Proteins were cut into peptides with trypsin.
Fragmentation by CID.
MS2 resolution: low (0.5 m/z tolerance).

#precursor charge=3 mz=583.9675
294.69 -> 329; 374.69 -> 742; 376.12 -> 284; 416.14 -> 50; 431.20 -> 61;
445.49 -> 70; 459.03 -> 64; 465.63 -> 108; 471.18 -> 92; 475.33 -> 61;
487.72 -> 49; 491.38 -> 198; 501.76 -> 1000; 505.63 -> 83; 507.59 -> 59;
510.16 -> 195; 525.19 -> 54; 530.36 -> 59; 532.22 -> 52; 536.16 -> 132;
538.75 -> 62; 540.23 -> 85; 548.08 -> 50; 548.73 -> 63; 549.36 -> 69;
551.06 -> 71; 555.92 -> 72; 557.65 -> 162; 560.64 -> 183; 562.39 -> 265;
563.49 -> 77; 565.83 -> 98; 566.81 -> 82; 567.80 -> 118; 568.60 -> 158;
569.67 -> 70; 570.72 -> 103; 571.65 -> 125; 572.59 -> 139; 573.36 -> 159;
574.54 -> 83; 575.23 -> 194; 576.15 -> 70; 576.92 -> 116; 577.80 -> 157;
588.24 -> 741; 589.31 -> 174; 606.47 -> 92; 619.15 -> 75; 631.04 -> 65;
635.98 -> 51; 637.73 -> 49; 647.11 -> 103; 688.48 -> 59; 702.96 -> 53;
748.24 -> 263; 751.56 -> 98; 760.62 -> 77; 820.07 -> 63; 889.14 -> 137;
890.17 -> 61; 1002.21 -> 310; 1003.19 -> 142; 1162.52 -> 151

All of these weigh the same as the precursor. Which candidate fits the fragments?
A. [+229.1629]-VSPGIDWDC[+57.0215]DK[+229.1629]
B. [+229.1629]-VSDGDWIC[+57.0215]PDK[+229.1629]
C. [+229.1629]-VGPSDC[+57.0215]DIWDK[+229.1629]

Candidate B, [+229.1629]-VSDGDWIC[+57.0215]PDK[+229.1629].

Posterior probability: 99%
Ions assigned:
- 294.69: y3++ or b4++
- 374.69: y4++
- 376.12: y1+
- 416.14: b2+
- 431.20: y5++
- 491.38: y2+
- 501.76: b7++
- 572.59: b8-H2O++ or y7-H2O++
- 588.24: y3+ or b4+
- 748.24: y4+
- 889.14: b6+
- 890.17: b6+ M+1
- 1002.21: b7+
- 1003.19: b7+ M+1
- 1162.52: y7+ or b8+